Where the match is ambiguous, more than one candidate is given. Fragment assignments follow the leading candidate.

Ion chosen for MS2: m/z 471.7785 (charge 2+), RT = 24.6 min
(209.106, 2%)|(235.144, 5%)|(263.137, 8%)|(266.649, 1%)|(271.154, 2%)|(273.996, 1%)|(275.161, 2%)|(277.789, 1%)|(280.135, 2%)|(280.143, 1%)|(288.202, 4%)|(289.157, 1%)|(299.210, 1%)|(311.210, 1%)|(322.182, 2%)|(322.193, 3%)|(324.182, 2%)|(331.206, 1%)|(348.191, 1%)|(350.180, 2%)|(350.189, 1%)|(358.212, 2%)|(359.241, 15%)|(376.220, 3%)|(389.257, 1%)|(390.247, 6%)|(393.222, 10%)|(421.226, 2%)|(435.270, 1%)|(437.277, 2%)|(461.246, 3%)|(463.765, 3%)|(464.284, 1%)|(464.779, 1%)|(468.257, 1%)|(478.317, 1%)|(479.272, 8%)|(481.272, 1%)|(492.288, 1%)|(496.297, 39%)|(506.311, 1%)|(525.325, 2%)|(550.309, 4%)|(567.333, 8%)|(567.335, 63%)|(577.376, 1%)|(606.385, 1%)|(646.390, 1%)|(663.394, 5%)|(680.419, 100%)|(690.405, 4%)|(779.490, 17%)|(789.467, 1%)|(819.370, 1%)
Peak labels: a2 235.144, b2 263.137, y2 288.202, b3-H2O 358.212, y3 359.241, b3 376.220, y7++ 390.247, internal LAHA 393.222, y4-NH3 479.272, y4 496.297, y5-NH3 550.309, y5 567.335, y6-NH3 663.394, y6 680.419, y7 779.490
Match: YVLAHALR (prob. 0.99)
Mods: none
Elemental formula: C44H71N13O10
Calculated mass: 941.5447 Da
Precursor error: -2.4 ppm
Backbone bonds with an ion: 6 of 7
Source protein: 16S rRNA m(2)G 1207 methyltransferase RsmC (CCNA_01914, A0A0H3C929)

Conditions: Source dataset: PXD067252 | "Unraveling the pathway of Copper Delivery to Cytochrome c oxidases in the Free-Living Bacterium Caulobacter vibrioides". The sample was obtained from Caulobacter vibrioides NA1000. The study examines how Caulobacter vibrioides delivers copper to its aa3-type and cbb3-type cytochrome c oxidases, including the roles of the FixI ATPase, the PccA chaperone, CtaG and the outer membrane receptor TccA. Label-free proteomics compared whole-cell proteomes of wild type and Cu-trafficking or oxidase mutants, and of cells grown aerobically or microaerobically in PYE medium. The sample: strain: NA1000; material: whole cells. Enzymatic digestion was performed using trypsin. Mass spectrometer: timsTOF Pro.